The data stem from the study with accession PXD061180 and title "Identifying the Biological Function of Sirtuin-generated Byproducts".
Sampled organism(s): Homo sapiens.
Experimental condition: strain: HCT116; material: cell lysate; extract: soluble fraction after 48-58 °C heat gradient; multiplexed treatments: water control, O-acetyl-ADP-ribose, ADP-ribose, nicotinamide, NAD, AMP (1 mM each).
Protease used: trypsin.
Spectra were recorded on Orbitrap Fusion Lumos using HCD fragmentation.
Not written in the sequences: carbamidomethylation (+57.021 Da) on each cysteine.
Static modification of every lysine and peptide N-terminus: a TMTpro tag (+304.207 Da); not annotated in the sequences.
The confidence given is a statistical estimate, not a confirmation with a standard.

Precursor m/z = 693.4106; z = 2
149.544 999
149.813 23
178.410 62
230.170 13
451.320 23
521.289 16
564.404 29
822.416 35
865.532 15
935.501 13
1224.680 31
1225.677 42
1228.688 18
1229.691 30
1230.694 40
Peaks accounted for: 451.320 y1 +K; 564.404 y2 +L; 865.532 y5 +SVD; 521.289 b2 +TD; 822.416 b5 +SVD; 935.501 b6 +L
Peptide call: TDSVDLK (confidence 0.90)
Elemental formula: C48[13C]14H106N10[15N]4O20; Calculated mass: 1384.8059 Da; Mass error: +0.5 ppm; Share of listed intensity explained: 9%; Bonds covered: 3 of 6; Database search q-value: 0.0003; Protein: GRB2-associated and regulator of MAPK protein 1 (GAREM1, Q9H706); Neutral mass: 1384.807 Da